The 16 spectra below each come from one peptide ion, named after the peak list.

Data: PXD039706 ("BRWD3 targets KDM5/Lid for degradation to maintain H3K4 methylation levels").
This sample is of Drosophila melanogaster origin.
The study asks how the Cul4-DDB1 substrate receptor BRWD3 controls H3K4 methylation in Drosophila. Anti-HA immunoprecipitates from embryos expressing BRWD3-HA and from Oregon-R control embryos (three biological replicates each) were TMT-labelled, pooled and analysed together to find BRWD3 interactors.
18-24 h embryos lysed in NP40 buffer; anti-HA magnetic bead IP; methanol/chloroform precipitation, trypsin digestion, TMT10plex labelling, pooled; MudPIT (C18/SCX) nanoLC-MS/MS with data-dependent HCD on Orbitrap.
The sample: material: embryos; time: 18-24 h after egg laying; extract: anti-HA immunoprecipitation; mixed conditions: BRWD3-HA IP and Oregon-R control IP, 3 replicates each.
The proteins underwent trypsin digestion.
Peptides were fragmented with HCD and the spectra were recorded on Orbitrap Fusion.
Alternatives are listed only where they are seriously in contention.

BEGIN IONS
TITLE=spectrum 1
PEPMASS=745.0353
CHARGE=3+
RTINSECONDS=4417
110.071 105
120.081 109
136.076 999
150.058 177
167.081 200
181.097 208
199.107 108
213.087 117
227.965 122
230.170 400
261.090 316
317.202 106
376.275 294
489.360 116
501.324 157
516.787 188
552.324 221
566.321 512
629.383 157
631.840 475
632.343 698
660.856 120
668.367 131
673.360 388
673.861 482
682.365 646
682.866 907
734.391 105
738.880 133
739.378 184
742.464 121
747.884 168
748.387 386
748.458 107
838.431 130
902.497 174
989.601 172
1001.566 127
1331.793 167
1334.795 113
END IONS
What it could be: {"[+229.1629]-K[+229.1629]NNC[+57.0215]GVMTMPTYVEM": "90%"}
Modified residues: a TMT 6/10/11-plex tag on the N-terminus, a TMT 6/10/11-plex tag on K1 and carbamidomethylation on C4
Elemental formula: C89[13C]8H159N21[15N]2O28S4
Precursor error: +1.1 ppm
From protein: 26-29kD-proteinase (CtsK1, Q9V3U6)
Annotation:
| m/z | ion |
|---|---|
| 150.058 | y1+ |
| 516.787 | b5++ |
| 566.321 | b6++ |
| 631.840 | b7++ |
| 682.365 | b8++ |
| 747.884 | b9++ |
| 261.090 | y2-H2O+ |
| 673.360 | b8-H2O++ |
| 738.880 | b9-H2O++ |
| 739.378 | b9-NH3++ |
| 181.097 | int(PT-H2O) |
| 199.107 | int(PT) |
| 136.076 | immonium Y |
| 230.170 | whole tag |
| 632.343 | b7++ 13C |
| 673.861 | b8-H2O++ 13C |
| 682.866 | b8++ 13C |

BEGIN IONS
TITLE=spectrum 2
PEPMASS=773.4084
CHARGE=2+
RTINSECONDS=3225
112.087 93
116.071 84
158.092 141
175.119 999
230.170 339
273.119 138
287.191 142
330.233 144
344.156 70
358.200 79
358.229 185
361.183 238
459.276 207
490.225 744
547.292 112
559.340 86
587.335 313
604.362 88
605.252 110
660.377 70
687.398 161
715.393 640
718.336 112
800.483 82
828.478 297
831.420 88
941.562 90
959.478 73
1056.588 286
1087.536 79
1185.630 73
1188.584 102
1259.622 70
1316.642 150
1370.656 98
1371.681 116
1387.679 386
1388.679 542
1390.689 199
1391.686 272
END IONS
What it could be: {"[+229.1629]-GATQQILDEADR": "99%"}
Modified residues: a TMT 6/10/11-plex tag on the N-terminus
Elemental formula: C61[13C]4H109N18[15N]O24
Precursor error: +1.6 ppm
From protein: T-complex protein 1 subunit beta (CCT2, Q9W392)
Annotation:
| m/z | ion |
|---|---|
| 175.119 | y1+ |
| 361.183 | y3+ |
| 490.225 | y4+ |
| 605.252 | y5+ |
| 718.336 | y6+ |
| 831.420 | y7+ |
| 959.478 | y8+ |
| 1087.536 | y9+ |
| 1188.584 | y10+ |
| 1259.622 | y11+ |
| 287.191 | b1+ |
| 358.229 | b2+ |
| 459.276 | b3+ |
| 587.335 | b4+ |
| 715.393 | b5+ |
| 828.478 | b6+ |
| 941.562 | b7+ |
| 1056.588 | b8+ |
| 1185.630 | b9+ |
| 158.092 | y1-NH3+ |
| 273.119 | y2-NH3+ |
| 344.156 | y3-NH3+ |
| 330.233 | a2+ |
| 559.340 | a4+ |
| 687.398 | a5+ |
| 800.483 | a6+ |
| 112.087 | immonium R-NH3 |
| 230.170 | whole tag |

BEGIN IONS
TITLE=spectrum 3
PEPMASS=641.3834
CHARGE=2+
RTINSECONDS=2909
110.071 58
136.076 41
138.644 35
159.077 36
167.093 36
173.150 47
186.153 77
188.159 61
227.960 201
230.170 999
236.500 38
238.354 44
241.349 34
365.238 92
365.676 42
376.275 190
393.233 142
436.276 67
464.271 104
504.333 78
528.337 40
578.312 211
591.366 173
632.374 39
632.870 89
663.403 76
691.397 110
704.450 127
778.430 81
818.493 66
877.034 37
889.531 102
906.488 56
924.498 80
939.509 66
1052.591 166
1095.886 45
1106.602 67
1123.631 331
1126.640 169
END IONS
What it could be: {"[+229.1629]-YANLSQK[+229.1629]": "99%"}
Modified residues: a TMT 6/10/11-plex tag on the N-terminus and a TMT 6/10/11-plex tag on K7
Elemental formula: C52[13C]8H98N12[15N]2O16
Precursor error: +2.2 ppm
From protein: Dystrophin, isoforms A/C/F/G/H (Dys, Q9VDW6)
Annotation:
| m/z | ion |
|---|---|
| 376.275 | y1+ |
| 504.333 | y2+ |
| 591.366 | y3+ |
| 704.450 | y4+ |
| 818.493 | y5+ |
| 889.531 | y6+ |
| 393.233 | b1+ |
| 464.271 | b2+ |
| 578.312 | b3+ |
| 691.397 | b4+ |
| 778.430 | b5+ |
| 906.488 | b6+ |
| 365.238 | a1+ |
| 436.276 | a2+ |
| 663.403 | a4+ |
| 632.374 | prec-H2O++ |
| 632.870 | prec-NH3++ |
| 136.076 | immonium Y |
| 230.170 | whole tag |

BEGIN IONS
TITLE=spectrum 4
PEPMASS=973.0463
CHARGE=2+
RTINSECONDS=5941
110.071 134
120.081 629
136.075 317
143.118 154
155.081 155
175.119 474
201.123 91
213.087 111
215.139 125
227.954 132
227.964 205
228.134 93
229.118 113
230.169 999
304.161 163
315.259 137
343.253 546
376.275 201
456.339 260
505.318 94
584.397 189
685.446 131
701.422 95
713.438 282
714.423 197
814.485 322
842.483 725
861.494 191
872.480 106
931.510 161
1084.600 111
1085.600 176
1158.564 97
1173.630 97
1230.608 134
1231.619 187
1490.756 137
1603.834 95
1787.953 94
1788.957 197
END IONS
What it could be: {"[+229.1629]-LLEEFPTNILLEER": "99%"}
Modified residues: a TMT 6/10/11-plex tag on the N-terminus
Elemental formula: C86[13C]4H146N19[15N]O27
Precursor error: +0.5 ppm
From protein: Vacuolar protein sorting-associated protein 39 homolog (Vps39, Q9VEA2)
Annotation:
| m/z | ion |
|---|---|
| 175.119 | y1+ |
| 304.161 | y2+ |
| 1084.600 | y9+ |
| 343.253 | b1+ |
| 456.339 | b2+ |
| 714.423 | b4+ |
| 861.494 | b5+ |
| 1173.630 | b8+ |
| 315.259 | a1+ |
| 120.081 | immonium F |
| 230.169 | whole tag |

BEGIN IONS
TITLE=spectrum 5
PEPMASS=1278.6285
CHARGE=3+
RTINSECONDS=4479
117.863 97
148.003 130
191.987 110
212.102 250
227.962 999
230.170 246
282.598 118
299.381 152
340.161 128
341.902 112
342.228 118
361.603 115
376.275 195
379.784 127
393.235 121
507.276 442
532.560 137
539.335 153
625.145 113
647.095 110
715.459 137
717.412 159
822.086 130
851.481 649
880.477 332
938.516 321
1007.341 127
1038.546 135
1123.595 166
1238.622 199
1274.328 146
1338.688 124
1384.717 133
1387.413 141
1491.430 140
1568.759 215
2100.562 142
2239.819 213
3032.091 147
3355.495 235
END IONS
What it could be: {"[+229.1629]-YNPLYTGQQSADPNQFDNTLVDGQSPNTYK[+229.1629]": "90%"}
Modified residues: a TMT 6/10/11-plex tag on the N-terminus and a TMT 6/10/11-plex tag on K30
Elemental formula: C163[13C]8H255N41[15N]2O57
Precursor error: +1.3 ppm
Annotation:
| m/z | ion |
|---|---|
| 376.275 | y1+ |
| 539.335 | y2+ |
| 851.481 | y5+ |
| 938.516 | y6+ |
| 1123.595 | y8+ |
| 1238.622 | y9+ |
| 393.235 | b1+ |
| 507.276 | b2+ |
| 717.412 | b4+ |
| 880.477 | b5+ |
| 1038.546 | b7+ |
| 340.161 | int(PNQ) |
| 230.170 | whole tag |

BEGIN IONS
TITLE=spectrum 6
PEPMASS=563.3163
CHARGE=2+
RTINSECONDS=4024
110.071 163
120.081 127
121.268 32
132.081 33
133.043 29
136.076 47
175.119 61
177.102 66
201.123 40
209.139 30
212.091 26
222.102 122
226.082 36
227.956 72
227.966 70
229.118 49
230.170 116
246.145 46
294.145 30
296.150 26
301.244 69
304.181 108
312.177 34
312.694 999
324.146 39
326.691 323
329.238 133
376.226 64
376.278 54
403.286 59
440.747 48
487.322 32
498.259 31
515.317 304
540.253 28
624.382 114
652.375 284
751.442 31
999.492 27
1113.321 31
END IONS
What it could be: {"[+229.1629]-VWHVENI": "90%"}
Modified residues: a TMT 6/10/11-plex tag on the N-terminus
Elemental formula: C50[13C]4H81N12[15N]O13
Precursor error: -0.1 ppm
Annotation:
| m/z | ion |
|---|---|
| 246.145 | y2+ |
| 329.238 | b1+ |
| 515.317 | b2+ |
| 652.375 | b3+ |
| 751.442 | b4+ |
| 376.226 | b4++ |
| 440.747 | b5++ |
| 229.118 | y2-NH3+ |
| 301.244 | a1+ |
| 487.322 | a2+ |
| 624.382 | a3+ |
| 110.071 | immonium H |
| 230.170 | whole tag |

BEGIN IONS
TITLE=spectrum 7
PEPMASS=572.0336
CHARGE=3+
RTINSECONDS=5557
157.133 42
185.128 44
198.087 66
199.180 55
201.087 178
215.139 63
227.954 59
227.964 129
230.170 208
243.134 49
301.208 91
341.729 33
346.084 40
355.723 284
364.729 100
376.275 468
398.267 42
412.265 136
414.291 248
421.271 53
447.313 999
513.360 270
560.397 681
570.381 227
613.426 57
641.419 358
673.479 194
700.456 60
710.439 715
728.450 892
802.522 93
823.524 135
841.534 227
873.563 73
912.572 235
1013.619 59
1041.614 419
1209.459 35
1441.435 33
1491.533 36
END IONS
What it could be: {"[+229.1629]-AIVGASLAEILAK[+229.1629]": "99%"}
Modified residues: a TMT 6/10/11-plex tag on the N-terminus and a TMT 6/10/11-plex tag on K13
Elemental formula: C73[13C]8H142N16[15N]2O21
Precursor error: -1.0 ppm
From protein: Large ribosomal subunit protein eL24 (RpL24, Q9VJY6)
Annotation:
| m/z | ion |
|---|---|
| 376.275 | y1+ |
| 447.313 | y2+ |
| 560.397 | y3+ |
| 673.479 | y4+ |
| 802.522 | y5+ |
| 873.563 | y6+ |
| 301.208 | b1+ |
| 414.291 | b2+ |
| 513.360 | b3+ |
| 570.381 | b4+ |
| 641.419 | b5+ |
| 728.450 | b6+ |
| 841.534 | b7+ |
| 912.572 | b8+ |
| 1041.614 | b9+ |
| 710.439 | b6-H2O+ |
| 823.524 | b7-H2O+ |
| 613.426 | a5+ |
| 700.456 | a6+ |
| 1013.619 | a9+ |
| 157.133 | int(LA-CO) |
| 185.128 | int(LA) |
| 201.087 | int(AE) |
| 215.139 | int(EI-CO) |
| 243.134 | int(EI) |
| 230.170 | whole tag |

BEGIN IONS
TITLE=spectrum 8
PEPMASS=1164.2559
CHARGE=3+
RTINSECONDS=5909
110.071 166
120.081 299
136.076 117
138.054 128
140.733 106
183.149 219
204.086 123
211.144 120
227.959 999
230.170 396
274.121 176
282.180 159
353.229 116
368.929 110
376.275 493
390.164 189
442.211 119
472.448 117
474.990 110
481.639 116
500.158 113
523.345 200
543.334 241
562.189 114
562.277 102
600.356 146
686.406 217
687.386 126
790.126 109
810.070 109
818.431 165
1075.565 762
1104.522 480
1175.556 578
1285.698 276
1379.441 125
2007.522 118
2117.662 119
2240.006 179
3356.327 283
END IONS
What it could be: {"[+229.1629]-EALGSMGNDAPLAC[+57.0215]LSNFQPIPYEYFK[+229.1629]": "90%"}
Modified residues: a TMT 6/10/11-plex tag on the N-terminus, carbamidomethylation on C14 and a TMT 6/10/11-plex tag on K27
Elemental formula: C153[13C]8H242N34[15N]2O46S2
Precursor error: +3.0 ppm
From protein: Glutamate synthase [NADH] (Glts, M9NFH8)
Annotation:
| m/z | ion |
|---|---|
| 376.275 | y1+ |
| 523.345 | y2+ |
| 686.406 | y3+ |
| 1075.565 | y6+ |
| 1285.698 | y8+ |
| 543.334 | b3+ |
| 600.356 | b4+ |
| 687.386 | b5+ |
| 818.431 | b6+ |
| 1104.522 | b9+ |
| 1175.556 | b10+ |
| 183.149 | int(PL-CO) |
| 211.144 | int(PL) |
| 274.121 | int(C[+57.0215]L) |
| 282.180 | int(APL) |
| 390.164 | int(PYE) |
| 442.211 | int(PLAC[+57.0215]) |
| 120.081 | immonium F |
| 136.076 | immonium Y |
| 230.170 | whole tag |

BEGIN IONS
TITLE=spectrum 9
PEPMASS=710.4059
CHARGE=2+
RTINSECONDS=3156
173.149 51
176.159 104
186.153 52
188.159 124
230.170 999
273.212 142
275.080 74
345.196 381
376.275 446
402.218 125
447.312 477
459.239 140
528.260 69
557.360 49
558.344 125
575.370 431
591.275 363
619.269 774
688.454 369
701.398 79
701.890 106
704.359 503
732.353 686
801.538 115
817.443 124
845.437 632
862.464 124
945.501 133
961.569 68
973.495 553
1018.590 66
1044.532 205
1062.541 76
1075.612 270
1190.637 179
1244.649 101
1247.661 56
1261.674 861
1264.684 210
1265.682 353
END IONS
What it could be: {"[+229.1629]-DGGC[+57.0215]ILQAK[+229.1629]": "99%"}
Modified residues: a TMT 6/10/11-plex tag on the N-terminus, carbamidomethylation on C4 and a TMT 6/10/11-plex tag on K9
Elemental formula: C55[13C]8H108N14[15N]2O18S
Precursor error: +1.1 ppm
Annotation:
| m/z | ion |
|---|---|
| 376.275 | y1+ |
| 447.312 | y2+ |
| 575.370 | y3+ |
| 688.454 | y4+ |
| 801.538 | y5+ |
| 961.569 | y6+ |
| 1018.590 | y7+ |
| 1075.612 | y8+ |
| 345.196 | b1+ |
| 402.218 | b2+ |
| 459.239 | b3+ |
| 619.269 | b4+ |
| 732.353 | b5+ |
| 845.437 | b6+ |
| 973.495 | b7+ |
| 1044.532 | b8+ |
| 557.360 | y3-H2O+ |
| 558.344 | y3-NH3+ |
| 591.275 | a4+ |
| 704.359 | a5+ |
| 817.443 | a6+ |
| 945.501 | a7+ |
| 701.398 | prec-H2O++ |
| 701.890 | prec-NH3++ |
| 275.080 | int(GGC[+57.0215]) |
| 230.170 | whole tag |

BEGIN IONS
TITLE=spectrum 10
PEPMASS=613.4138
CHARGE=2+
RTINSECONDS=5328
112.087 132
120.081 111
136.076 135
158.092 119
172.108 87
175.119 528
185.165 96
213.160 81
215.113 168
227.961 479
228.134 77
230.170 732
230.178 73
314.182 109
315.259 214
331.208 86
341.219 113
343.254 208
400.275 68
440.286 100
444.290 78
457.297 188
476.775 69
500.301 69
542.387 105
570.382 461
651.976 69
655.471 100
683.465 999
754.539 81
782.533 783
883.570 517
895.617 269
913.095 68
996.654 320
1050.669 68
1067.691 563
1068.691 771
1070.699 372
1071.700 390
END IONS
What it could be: {"[+229.1629]-LGGLLVIVGR": "99%"}
Modified residues: a TMT 6/10/11-plex tag on the N-terminus
Elemental formula: C54[13C]4H105N14[15N]O13
Precursor error: +0.8 ppm
From protein: LD44221p (CG11005, Q8SX57)
Annotation:
| m/z | ion |
|---|---|
| 175.119 | y1+ |
| 331.208 | y3+ |
| 444.290 | y4+ |
| 883.570 | y9+ |
| 343.254 | b1+ |
| 400.275 | b2+ |
| 457.297 | b3+ |
| 570.382 | b4+ |
| 683.465 | b5+ |
| 782.533 | b6+ |
| 895.617 | b7+ |
| 158.092 | y1-NH3+ |
| 215.113 | y2-NH3+ |
| 314.182 | y3-NH3+ |
| 315.259 | a1+ |
| 542.387 | a4+ |
| 655.471 | a5+ |
| 754.539 | a6+ |
| 185.165 | int(LV-CO) |
| 213.160 | int(LV) |
| 228.134 | int(GGL) |
| 341.219 | int(GGLL) |
| 112.087 | immonium R-NH3 |
| 230.170 | whole tag |

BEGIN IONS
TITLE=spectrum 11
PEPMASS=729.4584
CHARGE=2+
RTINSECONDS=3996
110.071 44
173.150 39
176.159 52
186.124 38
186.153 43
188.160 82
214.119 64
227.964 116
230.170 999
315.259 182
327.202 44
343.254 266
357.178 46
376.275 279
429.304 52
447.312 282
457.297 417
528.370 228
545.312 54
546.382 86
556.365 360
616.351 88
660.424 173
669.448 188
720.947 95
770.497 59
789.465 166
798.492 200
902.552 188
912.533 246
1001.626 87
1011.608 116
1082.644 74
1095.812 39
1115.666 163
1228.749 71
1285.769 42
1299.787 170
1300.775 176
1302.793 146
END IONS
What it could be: {"[+229.1629]-INVIENVAK[+229.1629]": "99%"}
Modified residues: a TMT 6/10/11-plex tag on the N-terminus and a TMT 6/10/11-plex tag on K9
Elemental formula: C60[13C]8H118N14[15N]2O18
Precursor error: +0.2 ppm
From protein: SAXO downstream of blistered (Sdb, A1Z9M5)
Annotation:
| m/z | ion |
|---|---|
| 376.275 | y1+ |
| 447.312 | y2+ |
| 546.382 | y3+ |
| 660.424 | y4+ |
| 789.465 | y5+ |
| 902.552 | y6+ |
| 1001.626 | y7+ |
| 1115.666 | y8+ |
| 343.254 | b1+ |
| 457.297 | b2+ |
| 556.365 | b3+ |
| 669.448 | b4+ |
| 798.492 | b5+ |
| 912.533 | b6+ |
| 1011.608 | b7+ |
| 1082.644 | b8+ |
| 315.259 | a1+ |
| 429.304 | a2+ |
| 528.370 | a3+ |
| 770.497 | a5+ |
| 720.947 | prec-NH3++ |
| 186.124 | int(NV-CO) |
| 214.119 | int(NV) |
| 327.202 | int(NVI) |
| 357.178 | int(IEN) |
| 230.170 | whole tag |

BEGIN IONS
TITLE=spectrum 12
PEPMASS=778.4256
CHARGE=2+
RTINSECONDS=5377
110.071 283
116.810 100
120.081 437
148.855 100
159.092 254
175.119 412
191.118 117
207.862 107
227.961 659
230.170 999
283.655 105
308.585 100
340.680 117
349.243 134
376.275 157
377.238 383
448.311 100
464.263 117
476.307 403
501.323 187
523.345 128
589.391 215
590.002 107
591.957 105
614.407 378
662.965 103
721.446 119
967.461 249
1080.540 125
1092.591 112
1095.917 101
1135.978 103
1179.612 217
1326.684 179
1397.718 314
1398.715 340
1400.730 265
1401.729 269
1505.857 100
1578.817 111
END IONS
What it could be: {"[+229.1629]-FVIWTESAFAR": "99%"}
Modified residues: a TMT 6/10/11-plex tag on the N-terminus
Elemental formula: C72[13C]4H111N16[15N]O18
Precursor error: -2.0 ppm
From protein: Large ribosomal subunit protein uL4 (RpL4, P09180)
Annotation:
| m/z | ion |
|---|---|
| 175.119 | y1+ |
| 464.263 | y4+ |
| 967.461 | y8+ |
| 1080.540 | y9+ |
| 1179.612 | y10+ |
| 377.238 | b1+ |
| 476.307 | b2+ |
| 589.391 | b3+ |
| 1092.591 | b7+ |
| 349.243 | a1+ |
| 448.311 | a2+ |
| 120.081 | immonium F |
| 159.092 | immonium W |
| 230.170 | whole tag |

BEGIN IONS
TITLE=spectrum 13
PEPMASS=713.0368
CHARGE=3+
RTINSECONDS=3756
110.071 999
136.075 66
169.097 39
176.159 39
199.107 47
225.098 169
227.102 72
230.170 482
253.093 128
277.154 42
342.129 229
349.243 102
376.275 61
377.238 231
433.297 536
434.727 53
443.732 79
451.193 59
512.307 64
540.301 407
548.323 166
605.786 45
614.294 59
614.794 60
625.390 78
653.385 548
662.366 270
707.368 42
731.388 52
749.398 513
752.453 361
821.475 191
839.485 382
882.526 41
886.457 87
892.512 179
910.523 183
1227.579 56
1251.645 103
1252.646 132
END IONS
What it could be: {"[+229.1629]-FYLVSAPEDHSNDGK[+229.1629]": "99%"}
Modified residues: a TMT 6/10/11-plex tag on the N-terminus and a TMT 6/10/11-plex tag on K15
Elemental formula: C90[13C]8H147N21[15N]2O30
Precursor error: -0.4 ppm
From protein: RE02040p (TwdlY, Q8IR10)
Annotation:
| m/z | ion |
|---|---|
| 376.275 | y1+ |
| 433.297 | y2+ |
| 548.323 | y3+ |
| 662.366 | y4+ |
| 749.398 | y5+ |
| 886.457 | y6+ |
| 443.732 | y6++ |
| 1227.579 | y9+ |
| 614.294 | y9++ |
| 377.238 | b1+ |
| 540.301 | b2+ |
| 653.385 | b3+ |
| 752.453 | b4+ |
| 839.485 | b5+ |
| 910.523 | b6+ |
| 1251.645 | b9+ |
| 731.388 | y5-H2O+ |
| 434.727 | y6-H2O++ |
| 821.475 | b5-H2O+ |
| 892.512 | b6-H2O+ |
| 349.243 | a1+ |
| 512.307 | a2+ |
| 625.390 | a3+ |
| 882.526 | a6+ |
| 169.097 | int(AP) |
| 199.107 | int(PE-CO) |
| 225.098 | int(HS) |
| 227.102 | int(PE) |
| 253.093 | int(DH) |
| 277.154 | int(YL) |
| 342.129 | int(PED) |
| 110.071 | immonium H |
| 136.075 | immonium Y |
| 230.170 | whole tag |
| 614.794 | y9++ 13C |
| 1252.646 | b9+ 13C |

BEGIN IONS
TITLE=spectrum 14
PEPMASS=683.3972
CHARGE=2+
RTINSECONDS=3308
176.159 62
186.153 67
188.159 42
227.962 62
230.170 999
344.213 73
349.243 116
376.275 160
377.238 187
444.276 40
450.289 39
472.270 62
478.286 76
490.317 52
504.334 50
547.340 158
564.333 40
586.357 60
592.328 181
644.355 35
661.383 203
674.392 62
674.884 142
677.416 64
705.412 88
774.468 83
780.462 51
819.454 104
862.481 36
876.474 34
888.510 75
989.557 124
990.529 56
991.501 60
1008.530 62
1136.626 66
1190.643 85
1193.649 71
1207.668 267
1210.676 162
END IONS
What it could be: {"[+229.1629]-FTNLNGNK[+229.1629]": "99%"}
Modified residues: a TMT 6/10/11-plex tag on the N-terminus and a TMT 6/10/11-plex tag on K8
Elemental formula: C55[13C]8H102N14[15N]2O17
Precursor error: -1.4 ppm
From protein: DNA-binding protein modulo (mod, P13469)
Annotation:
| m/z | ion |
|---|---|
| 376.275 | y1+ |
| 490.317 | y2+ |
| 547.340 | y3+ |
| 661.383 | y4+ |
| 774.468 | y5+ |
| 888.510 | y6+ |
| 989.557 | y7+ |
| 377.238 | b1+ |
| 478.286 | b2+ |
| 592.328 | b3+ |
| 705.412 | b4+ |
| 819.454 | b5+ |
| 876.474 | b6+ |
| 644.355 | y4-NH3+ |
| 349.243 | a1+ |
| 450.289 | a2+ |
| 564.333 | a3+ |
| 677.416 | a4+ |
| 674.392 | prec-H2O++ |
| 674.884 | prec-NH3++ |
| 230.170 | whole tag |

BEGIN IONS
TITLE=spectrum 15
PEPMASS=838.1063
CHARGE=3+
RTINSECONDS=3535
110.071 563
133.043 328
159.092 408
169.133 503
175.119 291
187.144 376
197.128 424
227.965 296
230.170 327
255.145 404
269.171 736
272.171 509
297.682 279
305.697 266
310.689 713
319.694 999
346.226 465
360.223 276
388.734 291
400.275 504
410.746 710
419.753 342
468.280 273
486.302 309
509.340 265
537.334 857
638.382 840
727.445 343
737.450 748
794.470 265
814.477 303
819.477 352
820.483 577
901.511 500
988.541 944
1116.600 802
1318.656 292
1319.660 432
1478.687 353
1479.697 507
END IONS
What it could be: {"[+229.1629]-GLHTVTPVC[+57.0215]SDGASSSGALTLPR": "99%"}
Modified residues: a TMT 6/10/11-plex tag on the N-terminus and carbamidomethylation on C9
Elemental formula: C103[13C]4H179N30[15N]O36S
Precursor error: +0.7 ppm
Annotation:
| m/z | ion |
|---|---|
| 175.119 | y1+ |
| 272.171 | y2+ |
| 486.302 | y4+ |
| 727.445 | y7+ |
| 814.477 | y8+ |
| 901.511 | y9+ |
| 988.541 | y10+ |
| 1116.600 | y12+ |
| 1318.656 | y14+ |
| 1478.687 | y15+ |
| 400.275 | b2+ |
| 537.334 | b3+ |
| 269.171 | b3++ |
| 638.382 | b4+ |
| 319.694 | b4++ |
| 737.450 | b5+ |
| 419.753 | b6++ |
| 468.280 | b7++ |
| 255.145 | y2-NH3+ |
| 310.689 | b4-H2O++ |
| 360.223 | b5-H2O++ |
| 820.483 | b6-H2O+ |
| 410.746 | b6-H2O++ |
| 509.340 | a3+ |
| 169.133 | int(PV-CO) |
| 197.128 | int(PV) |
| 110.071 | immonium H |
| 133.043 | immonium C(cam) |
| 230.170 | whole tag |
| 1319.660 | y14+ 13C |
| 1479.697 | y15+ 13C |

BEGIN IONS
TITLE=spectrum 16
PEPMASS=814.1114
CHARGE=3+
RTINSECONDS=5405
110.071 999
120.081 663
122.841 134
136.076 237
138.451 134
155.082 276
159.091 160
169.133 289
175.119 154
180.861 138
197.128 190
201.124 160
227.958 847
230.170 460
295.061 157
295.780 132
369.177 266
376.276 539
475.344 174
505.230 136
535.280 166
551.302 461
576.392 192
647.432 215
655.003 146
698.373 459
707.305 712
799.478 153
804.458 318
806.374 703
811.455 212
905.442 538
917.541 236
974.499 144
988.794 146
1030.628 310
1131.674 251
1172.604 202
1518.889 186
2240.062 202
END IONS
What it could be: {"[+229.1629]-GC[+57.0215]MEVVPVAHTLITQISSIR": "90%"}
Modified residues: a TMT 6/10/11-plex tag on the N-terminus and carbamidomethylation on C2
Elemental formula: C103[13C]4H183N28[15N]O31S2
Precursor error: -2.3 ppm
From protein: RNA helicase (Mtr4, Q9Y134)
Annotation:
| m/z | ion |
|---|---|
| 175.119 | y1+ |
| 804.458 | y7+ |
| 917.541 | y8+ |
| 1030.628 | y9+ |
| 1131.674 | y10+ |
| 707.305 | b4+ |
| 806.374 | b5+ |
| 905.442 | b6+ |
| 1172.604 | b9+ |
| 110.071 | immonium H |
| 230.170 | whole tag |